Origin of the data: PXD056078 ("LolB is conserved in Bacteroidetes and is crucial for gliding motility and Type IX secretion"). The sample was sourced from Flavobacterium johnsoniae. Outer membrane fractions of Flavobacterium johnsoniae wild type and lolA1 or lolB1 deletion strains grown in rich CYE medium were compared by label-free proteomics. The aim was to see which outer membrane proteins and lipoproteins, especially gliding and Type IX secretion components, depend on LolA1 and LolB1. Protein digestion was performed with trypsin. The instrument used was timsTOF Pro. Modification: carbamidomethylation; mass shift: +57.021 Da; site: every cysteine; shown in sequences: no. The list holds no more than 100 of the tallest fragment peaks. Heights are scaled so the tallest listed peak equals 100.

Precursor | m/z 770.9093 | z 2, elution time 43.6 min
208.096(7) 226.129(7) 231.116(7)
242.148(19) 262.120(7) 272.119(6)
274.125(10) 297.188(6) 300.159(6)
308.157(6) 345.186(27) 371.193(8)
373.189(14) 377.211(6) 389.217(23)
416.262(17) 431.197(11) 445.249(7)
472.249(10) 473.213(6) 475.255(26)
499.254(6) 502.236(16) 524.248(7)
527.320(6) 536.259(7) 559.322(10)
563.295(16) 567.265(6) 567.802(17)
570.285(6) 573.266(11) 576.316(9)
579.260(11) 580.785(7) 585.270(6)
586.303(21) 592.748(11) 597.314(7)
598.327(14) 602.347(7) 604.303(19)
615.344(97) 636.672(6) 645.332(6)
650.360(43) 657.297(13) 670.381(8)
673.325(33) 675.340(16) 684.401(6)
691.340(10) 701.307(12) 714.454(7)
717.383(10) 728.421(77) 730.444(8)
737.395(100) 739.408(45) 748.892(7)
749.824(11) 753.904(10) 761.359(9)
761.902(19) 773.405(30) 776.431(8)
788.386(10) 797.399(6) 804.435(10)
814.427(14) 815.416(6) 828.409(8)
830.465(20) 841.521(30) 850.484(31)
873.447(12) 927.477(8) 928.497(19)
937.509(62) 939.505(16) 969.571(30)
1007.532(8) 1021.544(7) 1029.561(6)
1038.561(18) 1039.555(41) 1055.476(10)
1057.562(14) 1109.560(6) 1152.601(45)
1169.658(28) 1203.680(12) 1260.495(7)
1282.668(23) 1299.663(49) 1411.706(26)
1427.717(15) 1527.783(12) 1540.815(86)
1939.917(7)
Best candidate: IQFNTSISSFGAIR (confident)
Elemental formula: C69H109N19O21; Calculated monoisotopic mass: 1539.8045 Da; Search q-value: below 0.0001; Protein's organism: Flavobacterium johnsoniae
Marked peaks:
| m/z | ion |
|---|---|
| 416.262 | y4 |
| 650.360 | y6 |
| 737.395 | y7 |
| 850.484 | y8 |
| 937.509 | y9 |
| 1038.561 | y10 |
| 1152.601 | y11 |
| 1299.663 | y12 |
| 1427.717 | y13 |
| 242.148 | b2 |
| 389.217 | b3 |
| 604.303 | b5 |
| 691.340 | b6 |
| 804.435 | b7 |
| 1021.544 | y10-NH3 |
| 567.802 | y11-H2O++ |
| 586.303 | b5-H2O |
| 673.325 | b6-H2O |
| 873.447 | b8-H2O |
| 576.316 | a5 |
| 776.431 | a7 |
| 761.902 | precursor-H2O++ |
| 1540.815 | precursor |